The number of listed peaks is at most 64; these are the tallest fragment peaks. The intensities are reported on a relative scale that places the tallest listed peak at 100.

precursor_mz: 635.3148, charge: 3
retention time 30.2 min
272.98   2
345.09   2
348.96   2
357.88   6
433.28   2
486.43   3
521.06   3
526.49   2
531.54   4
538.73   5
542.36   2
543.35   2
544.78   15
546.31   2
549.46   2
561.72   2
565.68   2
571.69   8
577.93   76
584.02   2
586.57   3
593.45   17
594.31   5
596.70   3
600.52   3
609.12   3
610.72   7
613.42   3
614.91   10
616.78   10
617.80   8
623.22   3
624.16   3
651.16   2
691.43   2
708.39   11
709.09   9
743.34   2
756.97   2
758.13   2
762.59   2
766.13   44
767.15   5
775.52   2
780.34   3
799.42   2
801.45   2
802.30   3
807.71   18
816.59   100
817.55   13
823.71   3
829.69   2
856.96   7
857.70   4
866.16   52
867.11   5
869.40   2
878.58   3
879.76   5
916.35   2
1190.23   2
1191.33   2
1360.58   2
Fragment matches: {"345.09": "y3", "357.88": "y7++", "593.45": "y10++", "708.39": "y12++", "766.13": "y13++", "816.59": "y14++", "544.78": "y14+++", "866.16": "y15++", "577.93": "y15+++", "531.54": "b8++", "624.16": "b10++", "1360.58": "b11", "780.34": "b13++", "879.76": "b15++", "756.97": "y13-H2O++", "856.96": "y15-H2O++", "807.71": "y14-H2O++ or y14-NH3++"}
Possible sequences:
  (+42.01)-MVTDDDWREGLKAPTK, very high
Formula: C82H130N22O28S | Calculated mass: 1902.9146 Da | Explained intensity: 69% | Bond coverage: 11 of 15 | Protein match: Probable eukaryotic initiation factor 4A (Tb10.70.3290, Q38BK1) | Position in protein: 1-16 | Neutral mass: 1902.923 Da

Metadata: Source species: Trypanosoma brucei. Recorded for this sample: material: cell lysate; treatment: affinity pull-down with TbUMSBP2 bait; extract: high-salt eluate, SDS-PAGE gel band, tryptic digest. The proteins were cleaved with trypsin. Recorded with CID fragmentation (instrument: LTQ Orbitrap). Expect fragment mass errors of up to 0.5 m/z.